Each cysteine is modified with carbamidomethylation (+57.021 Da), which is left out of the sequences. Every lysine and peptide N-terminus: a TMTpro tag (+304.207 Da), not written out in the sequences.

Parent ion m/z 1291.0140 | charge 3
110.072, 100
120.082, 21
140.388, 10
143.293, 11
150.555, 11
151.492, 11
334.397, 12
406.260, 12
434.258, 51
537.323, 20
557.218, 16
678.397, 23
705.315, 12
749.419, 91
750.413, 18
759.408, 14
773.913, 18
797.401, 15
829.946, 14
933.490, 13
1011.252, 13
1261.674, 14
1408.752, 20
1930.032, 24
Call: EPFAPSLGSAFHLPDAPPAAAALYYSSSTLPAPPR (prob. 0.60)
Explained peaks: 110.072 (immonium H) | 749.419 (b(4)) | 434.258 (b(1)) | 1930.032 (y(19)) | 120.082 (immonium F) | 1408.752 (b(11)) | 537.323 (y(5)) | 1261.674 (b(10)) | 829.946 (b(13)++) | 933.490 (b(6)) | 406.260 (a(1))

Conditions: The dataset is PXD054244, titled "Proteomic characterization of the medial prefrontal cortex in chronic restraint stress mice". The sample originates from Mus musculus. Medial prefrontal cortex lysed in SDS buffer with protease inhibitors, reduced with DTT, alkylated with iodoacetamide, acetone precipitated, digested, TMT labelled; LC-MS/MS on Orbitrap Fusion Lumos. Recorded for this sample: material: medial prefrontal cortex. Digest: trypsin. The data come from Orbitrap Fusion Lumos.